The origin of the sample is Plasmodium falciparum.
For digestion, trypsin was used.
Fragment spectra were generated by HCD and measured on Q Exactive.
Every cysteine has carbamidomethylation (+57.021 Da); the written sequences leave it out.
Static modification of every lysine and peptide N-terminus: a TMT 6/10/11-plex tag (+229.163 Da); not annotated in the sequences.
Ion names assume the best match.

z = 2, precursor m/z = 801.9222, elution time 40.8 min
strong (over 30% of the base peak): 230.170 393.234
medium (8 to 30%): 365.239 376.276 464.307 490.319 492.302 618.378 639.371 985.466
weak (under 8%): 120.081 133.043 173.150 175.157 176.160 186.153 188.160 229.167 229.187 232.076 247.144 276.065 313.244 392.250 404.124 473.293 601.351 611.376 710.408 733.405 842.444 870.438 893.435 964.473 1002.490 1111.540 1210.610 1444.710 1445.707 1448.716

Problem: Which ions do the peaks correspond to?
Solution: 120.081 -> Imm-F, 133.043 -> Imm-C(cam), 230.170 -> tag ion, 232.076 -> AC internal, 247.144 -> VF internal, 276.065 -> CD internal, 365.239 -> a1, 376.276 -> y1, 393.234 -> b1, 404.124 -> CDQ internal, 464.307 -> a2, 473.293 -> y2-NH3, 490.319 -> y2, 492.302 -> b2, 601.351 -> y3-NH3, 611.376 -> a3, 618.378 -> y3, 639.371 -> b3, 710.408 -> b4, 733.405 -> y4, 842.444 -> a5, 870.438 -> b5, 893.435 -> y5, 964.473 -> y6, 985.466 -> b6, 1111.540 -> y7, 1210.610 -> y8

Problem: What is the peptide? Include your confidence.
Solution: YVFACDQNK, probability 99%

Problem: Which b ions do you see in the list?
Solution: b1, b2, b3, b4, b5 and b6.

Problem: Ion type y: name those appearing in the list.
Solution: y1, y2, y3, y4, y5, y6, y7 and y8.

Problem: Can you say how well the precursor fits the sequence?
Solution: We calculate m/z 801.9212, so the error is +1.3 ppm.